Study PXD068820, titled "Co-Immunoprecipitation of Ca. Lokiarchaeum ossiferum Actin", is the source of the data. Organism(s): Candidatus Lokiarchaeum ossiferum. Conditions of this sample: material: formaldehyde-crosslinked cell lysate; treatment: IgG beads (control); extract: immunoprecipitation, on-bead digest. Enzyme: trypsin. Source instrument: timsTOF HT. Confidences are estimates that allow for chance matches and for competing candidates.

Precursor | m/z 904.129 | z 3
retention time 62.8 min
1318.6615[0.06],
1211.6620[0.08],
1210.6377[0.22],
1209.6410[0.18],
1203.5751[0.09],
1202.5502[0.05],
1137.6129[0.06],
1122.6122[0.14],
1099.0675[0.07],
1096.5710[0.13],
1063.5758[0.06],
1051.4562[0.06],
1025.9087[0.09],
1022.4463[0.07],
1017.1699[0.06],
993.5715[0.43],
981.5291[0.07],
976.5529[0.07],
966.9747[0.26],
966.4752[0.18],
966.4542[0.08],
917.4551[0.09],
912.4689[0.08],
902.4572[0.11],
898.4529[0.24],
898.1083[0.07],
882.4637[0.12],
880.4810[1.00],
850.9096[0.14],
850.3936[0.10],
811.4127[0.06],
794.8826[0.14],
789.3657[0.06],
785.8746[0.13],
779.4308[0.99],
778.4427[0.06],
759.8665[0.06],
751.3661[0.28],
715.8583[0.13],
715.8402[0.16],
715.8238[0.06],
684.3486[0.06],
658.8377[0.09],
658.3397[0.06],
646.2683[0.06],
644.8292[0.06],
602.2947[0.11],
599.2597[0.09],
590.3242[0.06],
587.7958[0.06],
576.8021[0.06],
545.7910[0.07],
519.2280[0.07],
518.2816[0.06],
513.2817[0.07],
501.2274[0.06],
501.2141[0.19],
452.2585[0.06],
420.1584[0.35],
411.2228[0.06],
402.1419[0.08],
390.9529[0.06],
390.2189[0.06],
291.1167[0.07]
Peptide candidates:
1) AKCVIGGNYGPNAANALSQAGIATYGTK | 55%
2) something else | 45%
Fragment annotation: 587.7958: b12^2+, 715.8402: b15^2+, 751.3661: b16^2+, 898.1083: precursor-H2O^3+, 898.4529: precursor-NH3^3+, 1096.5710: y11, 1203.5751: b25^2+, 1209.6410: y12, 1210.6377: y12 isotope